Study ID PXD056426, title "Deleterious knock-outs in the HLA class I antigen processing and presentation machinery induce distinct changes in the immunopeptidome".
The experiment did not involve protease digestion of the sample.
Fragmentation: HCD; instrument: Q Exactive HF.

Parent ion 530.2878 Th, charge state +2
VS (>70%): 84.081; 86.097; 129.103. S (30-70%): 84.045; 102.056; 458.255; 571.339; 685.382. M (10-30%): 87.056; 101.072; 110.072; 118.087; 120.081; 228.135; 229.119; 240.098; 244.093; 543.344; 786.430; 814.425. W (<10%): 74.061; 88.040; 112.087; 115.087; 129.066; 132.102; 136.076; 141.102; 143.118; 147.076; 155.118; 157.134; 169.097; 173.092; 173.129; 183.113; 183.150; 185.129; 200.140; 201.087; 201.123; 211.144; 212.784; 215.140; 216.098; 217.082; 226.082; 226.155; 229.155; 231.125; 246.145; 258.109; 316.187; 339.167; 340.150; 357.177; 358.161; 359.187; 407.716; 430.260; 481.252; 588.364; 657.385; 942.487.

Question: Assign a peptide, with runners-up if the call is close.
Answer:
1. RMAVLNEQV | 0.99

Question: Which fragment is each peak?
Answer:
84.045 → Imm-E-H2O
86.097 → Imm-L/I
87.056 → Imm-N
101.072 → Imm-Q
102.056 → Imm-E
112.087 → Imm-R-NH3
118.087 → y1+
228.135 → y2-H2O+
229.119 → y2-NH3+
246.145 → y2+
357.177 → y3-H2O+
358.161 → y3-NH3+
359.187 → b3+
407.716 → b7++
430.260 → a4+
458.255 → b4+
543.344 → a5+
571.339 → b5+
657.385 → a6+
685.382 → b6+
786.430 → a7+
814.425 → b7+
942.487 → b8+

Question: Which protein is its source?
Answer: Nuclear autoantigenic sperm protein (NASP, P49321), residues 617 to 625.

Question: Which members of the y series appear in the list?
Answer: y1 and y2.

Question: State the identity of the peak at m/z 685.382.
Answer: The annotation at m/z 685.382 is b6+, which stands for the first 6 residues (RMAVLN), charge 1+.

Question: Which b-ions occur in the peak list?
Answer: b3, b4, b5, b6, b7 and b8.